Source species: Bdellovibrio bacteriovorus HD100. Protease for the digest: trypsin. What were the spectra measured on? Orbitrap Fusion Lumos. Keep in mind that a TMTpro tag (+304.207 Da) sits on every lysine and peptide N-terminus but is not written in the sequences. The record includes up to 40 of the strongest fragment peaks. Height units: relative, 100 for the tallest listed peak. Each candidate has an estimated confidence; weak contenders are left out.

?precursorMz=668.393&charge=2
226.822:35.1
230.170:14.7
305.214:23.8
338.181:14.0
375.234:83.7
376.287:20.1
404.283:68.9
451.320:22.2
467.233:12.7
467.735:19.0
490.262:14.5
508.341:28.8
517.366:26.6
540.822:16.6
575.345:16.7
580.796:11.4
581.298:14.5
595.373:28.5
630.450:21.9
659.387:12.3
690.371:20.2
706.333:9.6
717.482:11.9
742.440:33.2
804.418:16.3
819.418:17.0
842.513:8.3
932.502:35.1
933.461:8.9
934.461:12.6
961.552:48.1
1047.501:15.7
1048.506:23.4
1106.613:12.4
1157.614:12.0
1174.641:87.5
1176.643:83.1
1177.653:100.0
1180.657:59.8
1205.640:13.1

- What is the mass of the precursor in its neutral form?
  Neutral mass: 1334.771 Da; formula: (m/z − 1.00728) × 2.

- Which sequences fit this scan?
  VILSEDLSR
Est. probability: 99%

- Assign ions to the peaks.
  - tag ion, 305.214
- y3, 375.234
- a1, 376.287
- b1, 404.283
- y4, 490.262
- b2, 517.366
- b3, 630.450
- prec-H2O(2+), 659.387
- y6, 706.333
- b4, 717.482
- y7, 819.418
- y8, 932.502
- b6, 961.552
Probable co-eluting peptide: VGNDNENLVFSGK (3+), giving y1 451.320, y2 508.341, b3 575.345, y3 595.373, b4 690.371, y4 742.440, b5 804.418, b6 933.461, b7 1047.501